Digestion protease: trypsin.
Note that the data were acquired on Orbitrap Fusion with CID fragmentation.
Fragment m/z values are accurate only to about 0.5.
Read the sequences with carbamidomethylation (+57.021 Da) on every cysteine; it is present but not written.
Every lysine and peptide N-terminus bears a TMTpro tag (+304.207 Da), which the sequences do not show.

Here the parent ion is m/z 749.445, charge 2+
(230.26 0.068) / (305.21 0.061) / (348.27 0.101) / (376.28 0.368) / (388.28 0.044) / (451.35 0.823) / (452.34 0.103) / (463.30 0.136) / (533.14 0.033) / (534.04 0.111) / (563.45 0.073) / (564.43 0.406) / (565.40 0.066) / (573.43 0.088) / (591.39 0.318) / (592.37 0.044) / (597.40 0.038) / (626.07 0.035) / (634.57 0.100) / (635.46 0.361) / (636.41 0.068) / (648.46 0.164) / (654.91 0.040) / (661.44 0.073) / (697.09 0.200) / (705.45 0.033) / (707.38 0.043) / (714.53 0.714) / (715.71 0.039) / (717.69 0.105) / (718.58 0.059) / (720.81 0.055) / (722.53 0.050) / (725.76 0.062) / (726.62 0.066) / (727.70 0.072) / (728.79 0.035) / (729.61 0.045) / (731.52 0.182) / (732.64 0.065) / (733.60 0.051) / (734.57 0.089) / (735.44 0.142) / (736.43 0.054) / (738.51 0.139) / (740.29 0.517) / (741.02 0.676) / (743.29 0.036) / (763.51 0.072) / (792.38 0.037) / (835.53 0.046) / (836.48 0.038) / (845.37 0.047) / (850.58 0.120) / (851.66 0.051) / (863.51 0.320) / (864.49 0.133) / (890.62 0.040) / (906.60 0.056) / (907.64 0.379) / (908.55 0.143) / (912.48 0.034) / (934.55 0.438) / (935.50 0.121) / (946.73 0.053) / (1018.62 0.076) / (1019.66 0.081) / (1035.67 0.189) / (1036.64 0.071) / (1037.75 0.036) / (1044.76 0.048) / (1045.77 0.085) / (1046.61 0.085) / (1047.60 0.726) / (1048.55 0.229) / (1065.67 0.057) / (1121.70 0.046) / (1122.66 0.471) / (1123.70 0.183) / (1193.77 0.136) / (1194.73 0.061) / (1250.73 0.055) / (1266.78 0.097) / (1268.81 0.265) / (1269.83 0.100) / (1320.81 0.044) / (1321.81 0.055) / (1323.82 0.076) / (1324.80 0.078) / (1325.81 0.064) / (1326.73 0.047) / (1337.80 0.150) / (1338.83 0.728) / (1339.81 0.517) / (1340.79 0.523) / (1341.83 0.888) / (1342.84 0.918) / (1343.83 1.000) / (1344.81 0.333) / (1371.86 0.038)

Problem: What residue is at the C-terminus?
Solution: That is lysine (K).

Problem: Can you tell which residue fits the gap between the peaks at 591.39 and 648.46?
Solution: The match is glycine (G): gap 57.07, residue mass 57.02.

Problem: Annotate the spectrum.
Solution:
  451.35 y1
  1047.60 b8
  740.29 prec-H2O 2+
  1122.66 y8
  934.55 b7
  564.43 y2
  907.64 y6
  376.28 b1
  635.46 y3
  863.51 b6
  591.39 b3
  1048.55 b8 iso1
  1035.67 y7
  1123.70 y8 iso1
  648.46 b4
  908.55 y6 iso1
  735.44 b5
  463.30 b2
  864.49 b6 iso1
  935.50 b7 iso1
  850.58 y5
  452.34 y1 iso1
  348.27 a1
  573.43 b3-H2O
  1018.62 y7-NH3
  563.45 a3
  763.51 y4
  1036.64 y7 iso1
  636.41 y3 iso1
  565.40 y2 iso1
  736.43 b5 iso1
  851.66 y5 iso1
  845.37 b6-H2O
  835.53 a6
  592.37 b3 iso1
  890.62 y6-NH3

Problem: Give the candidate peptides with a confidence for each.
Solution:
#1 ASQGSQALK	0.99

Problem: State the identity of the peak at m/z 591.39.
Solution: The annotation at m/z 591.39 is b3, which stands for the first 3 residues (ASQ), charge 1+.

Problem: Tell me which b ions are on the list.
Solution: b1, b2, b3, b4, b5, b6, b7 and b8.

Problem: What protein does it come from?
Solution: Uncharacterized protein C1orf198 (C1orf198, Q9H425), residues 158 to 166.